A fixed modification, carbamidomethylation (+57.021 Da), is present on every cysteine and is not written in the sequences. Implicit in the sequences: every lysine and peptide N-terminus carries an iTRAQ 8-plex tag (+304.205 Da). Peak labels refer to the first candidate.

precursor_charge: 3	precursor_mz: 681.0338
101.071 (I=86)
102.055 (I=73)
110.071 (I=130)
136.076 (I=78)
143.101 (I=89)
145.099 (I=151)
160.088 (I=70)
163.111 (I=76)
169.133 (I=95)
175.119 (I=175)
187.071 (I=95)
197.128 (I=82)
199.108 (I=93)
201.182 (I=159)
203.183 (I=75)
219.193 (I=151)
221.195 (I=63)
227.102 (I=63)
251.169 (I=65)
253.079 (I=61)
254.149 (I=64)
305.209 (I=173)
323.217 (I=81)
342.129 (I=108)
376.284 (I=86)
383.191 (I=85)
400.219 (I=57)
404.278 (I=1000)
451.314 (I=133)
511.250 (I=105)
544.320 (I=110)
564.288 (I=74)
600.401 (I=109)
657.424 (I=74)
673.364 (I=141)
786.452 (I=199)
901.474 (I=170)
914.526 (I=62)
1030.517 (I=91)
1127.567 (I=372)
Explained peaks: y1+ at 175.119; y4+ at 544.320; y5+ at 673.364; y7+ at 901.474; y8+ at 1030.517; y9+ at 1127.567; y9++ at 564.288; b1+ at 404.278; b3+ at 600.401; b4+ at 657.424; b6+ at 914.526; a1+ at 376.284; internal PV-CO at 169.133; internal GE at 187.071; internal PV at 197.128; internal PE-CO at 199.108; internal PE at 227.102; internal PVG at 254.149; internal PED at 342.129; internal PVGE at 383.191; internal PVGEQ at 511.250; immonium Q at 101.071; immonium E at 102.055
Best hit: VPVGEQPEDIEQQIR (confident, 99%)
Modified residues: only the fixed ones
Elemental formula: C81[13C]7H145N24[15N]O30
Intensity explained: 65%
Backbone bonds with an ion: 9 of 14
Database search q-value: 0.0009
Source protein: dynamin GTPase (C7M84_010850, A0A423T315)
Species: Penaeus vannamei
Residues the ladder does not order: P2-V3, E5-Q6, D9-I10, Q12-I14

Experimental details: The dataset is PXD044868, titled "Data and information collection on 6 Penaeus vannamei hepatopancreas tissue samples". This one is from Penaeus vannamei. Sample details: material: hepatopancreas; treatment: white spot syndrome virus infection; time: 12 h post infection. Proteins were cut into peptides with trypsin. Spectra were acquired on Q Exactive HF.